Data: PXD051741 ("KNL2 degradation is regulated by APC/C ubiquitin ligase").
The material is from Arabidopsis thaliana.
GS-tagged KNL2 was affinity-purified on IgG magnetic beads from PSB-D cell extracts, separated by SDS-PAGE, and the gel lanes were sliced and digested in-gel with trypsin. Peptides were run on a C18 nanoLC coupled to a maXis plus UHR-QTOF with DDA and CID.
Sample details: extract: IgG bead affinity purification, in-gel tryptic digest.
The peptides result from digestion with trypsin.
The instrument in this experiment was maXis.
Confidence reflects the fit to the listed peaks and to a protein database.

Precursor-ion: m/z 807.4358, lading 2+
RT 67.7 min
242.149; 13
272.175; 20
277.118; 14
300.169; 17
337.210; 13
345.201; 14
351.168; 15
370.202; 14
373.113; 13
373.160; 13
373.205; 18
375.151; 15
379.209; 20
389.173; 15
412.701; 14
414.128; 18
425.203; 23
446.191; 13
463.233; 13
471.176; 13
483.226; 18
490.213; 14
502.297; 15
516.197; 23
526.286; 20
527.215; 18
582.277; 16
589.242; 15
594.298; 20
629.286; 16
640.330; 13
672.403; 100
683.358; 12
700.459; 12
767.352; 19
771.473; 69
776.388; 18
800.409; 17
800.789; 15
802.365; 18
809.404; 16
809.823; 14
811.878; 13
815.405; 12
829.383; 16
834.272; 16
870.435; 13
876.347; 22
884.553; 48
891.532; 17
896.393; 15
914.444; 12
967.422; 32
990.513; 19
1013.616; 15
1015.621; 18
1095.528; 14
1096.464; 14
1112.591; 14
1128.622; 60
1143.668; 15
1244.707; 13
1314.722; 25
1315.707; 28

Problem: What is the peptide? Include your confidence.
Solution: LWWDEIVPTVVTR
Estimated probability: 99%

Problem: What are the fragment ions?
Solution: 672.403 [y6], 771.473 [y7], 1128.622 [y10], 884.553 [y8], 272.175 [a2], 300.169 [b2]

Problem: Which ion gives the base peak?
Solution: m/z 672.403 is assigned as y6, that is, the last 6 residues (PTVVTR), charge 1+.

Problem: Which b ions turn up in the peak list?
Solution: b2.